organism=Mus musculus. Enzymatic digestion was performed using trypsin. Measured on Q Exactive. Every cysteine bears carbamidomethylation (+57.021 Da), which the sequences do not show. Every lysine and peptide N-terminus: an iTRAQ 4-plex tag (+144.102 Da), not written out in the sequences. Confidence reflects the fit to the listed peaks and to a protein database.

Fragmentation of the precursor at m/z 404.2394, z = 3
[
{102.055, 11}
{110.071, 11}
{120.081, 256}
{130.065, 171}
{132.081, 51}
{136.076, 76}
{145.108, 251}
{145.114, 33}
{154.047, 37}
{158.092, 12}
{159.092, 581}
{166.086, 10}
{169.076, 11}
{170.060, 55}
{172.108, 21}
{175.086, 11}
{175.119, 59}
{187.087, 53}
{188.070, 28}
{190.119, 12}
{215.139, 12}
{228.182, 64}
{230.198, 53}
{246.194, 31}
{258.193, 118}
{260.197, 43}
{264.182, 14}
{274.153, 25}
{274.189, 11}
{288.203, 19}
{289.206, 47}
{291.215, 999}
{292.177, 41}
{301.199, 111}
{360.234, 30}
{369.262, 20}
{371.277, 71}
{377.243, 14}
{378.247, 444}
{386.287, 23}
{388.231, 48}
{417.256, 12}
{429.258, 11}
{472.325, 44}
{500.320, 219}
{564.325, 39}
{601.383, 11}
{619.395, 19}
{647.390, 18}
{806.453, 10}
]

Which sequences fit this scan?
1. ILEFWSK, confident, 98%

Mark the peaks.
| m/z | ion |
|---|---|
| 102.055 | Imm-E |
| 120.081 | Imm-F |
| 145.108 | intact tag |
| 159.092 | Imm-W |
| 230.198 | a1 |
| 258.193 | b1 |
| 274.153 | y3-NH3++ |
| 274.189 | y1-NH3 |
| 291.215 | y1 |
| 360.234 | y2-H2O |
| 371.277 | b2 |
| 378.247 | y2 |
| 472.325 | a3 |
| 500.320 | b3 |
| 564.325 | y3 |
| 619.395 | a4 |
| 647.390 | b4 |

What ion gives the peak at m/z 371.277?
Peak m/z 371.277 -> b2: the first 2 residues (IL), charge 1+.

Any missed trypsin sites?
Missed cleavages: none.